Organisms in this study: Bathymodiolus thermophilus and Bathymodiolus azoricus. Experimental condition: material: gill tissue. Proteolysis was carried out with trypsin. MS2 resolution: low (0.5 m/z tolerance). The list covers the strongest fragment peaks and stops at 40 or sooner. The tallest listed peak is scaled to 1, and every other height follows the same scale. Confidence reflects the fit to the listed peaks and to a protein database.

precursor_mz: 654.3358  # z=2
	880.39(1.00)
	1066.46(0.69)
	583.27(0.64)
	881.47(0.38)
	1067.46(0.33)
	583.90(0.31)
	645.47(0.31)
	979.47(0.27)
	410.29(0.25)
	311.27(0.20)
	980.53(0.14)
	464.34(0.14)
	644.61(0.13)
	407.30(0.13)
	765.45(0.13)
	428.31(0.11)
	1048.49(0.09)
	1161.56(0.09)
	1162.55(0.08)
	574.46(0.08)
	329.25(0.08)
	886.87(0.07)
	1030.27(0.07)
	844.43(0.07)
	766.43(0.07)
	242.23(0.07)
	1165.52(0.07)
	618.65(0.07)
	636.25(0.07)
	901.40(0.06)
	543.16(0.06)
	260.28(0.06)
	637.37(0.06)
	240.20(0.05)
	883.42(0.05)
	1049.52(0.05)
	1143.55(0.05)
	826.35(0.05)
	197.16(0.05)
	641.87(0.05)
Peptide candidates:
#1 AAVSVDDWGFIK 0.99
Mods: none | Formula: C61H90N14O18 | Precursor mass error: +1.0 ppm | Cleavages seen: 9 of 11 | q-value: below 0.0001 | Precursor neutral mass: 1306.657 Da
Peaks accounted for:
y2: 260.28
b4-H2O: 311.27
b4: 329.25
y3: 407.30
b5-H2O: 410.29
b5: 428.31
y4: 464.34
y10-H2O^2: 574.46
y10^2: 583.27
prec-H2O^2: 645.47
y6: 765.45
y6 13C: 766.43
b8-H2O: 826.35
b8: 844.43
y7: 880.39
y7 13C: 881.47
b9-H2O: 883.42
b9: 901.40
y8: 979.47
y8 13C: 980.53
b10: 1048.49
y9: 1066.46
y9 13C: 1067.46
b11-H2O: 1143.55
b11: 1161.56
b11 13C: 1162.55
y10: 1165.52